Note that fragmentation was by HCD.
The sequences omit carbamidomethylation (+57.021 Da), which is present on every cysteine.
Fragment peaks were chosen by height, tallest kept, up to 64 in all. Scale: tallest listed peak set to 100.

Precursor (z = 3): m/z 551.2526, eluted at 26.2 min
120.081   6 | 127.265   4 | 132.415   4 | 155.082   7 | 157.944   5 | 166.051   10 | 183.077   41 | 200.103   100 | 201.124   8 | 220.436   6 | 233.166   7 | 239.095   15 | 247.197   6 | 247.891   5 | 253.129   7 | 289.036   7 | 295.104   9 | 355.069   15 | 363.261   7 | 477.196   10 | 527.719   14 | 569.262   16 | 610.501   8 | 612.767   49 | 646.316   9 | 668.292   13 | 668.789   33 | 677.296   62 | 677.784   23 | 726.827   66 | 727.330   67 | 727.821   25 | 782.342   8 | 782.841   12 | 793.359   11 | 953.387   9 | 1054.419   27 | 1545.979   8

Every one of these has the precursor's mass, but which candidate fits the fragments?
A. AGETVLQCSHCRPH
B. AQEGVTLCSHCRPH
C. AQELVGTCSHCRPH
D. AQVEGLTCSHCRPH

Which one? D, AQVEGLTCSHCRPH. Looking at matched b and y ions, we get 5 for A, 7 for B, 9 for C and 11 for D.

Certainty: confident, 99%
Assigned peaks: {"y2": 253.13, "y4": 569.26, "y6": 793.36, "y7": 953.39, "y7²⁺": 477.20, "y8": 1054.42, "y8²⁺": 527.72, "y10²⁺": 612.77, "y11²⁺": 677.30, "y12²⁺": 726.83, "b2": 200.10, "y11-H2O²⁺": 668.29, "y11-NH3²⁺": 668.79, "y13-NH3²⁺": 782.34, "b2-NH3": 183.08, "y12²⁺ 13C": 727.33, "y13-NH3²⁺ 13C": 782.84}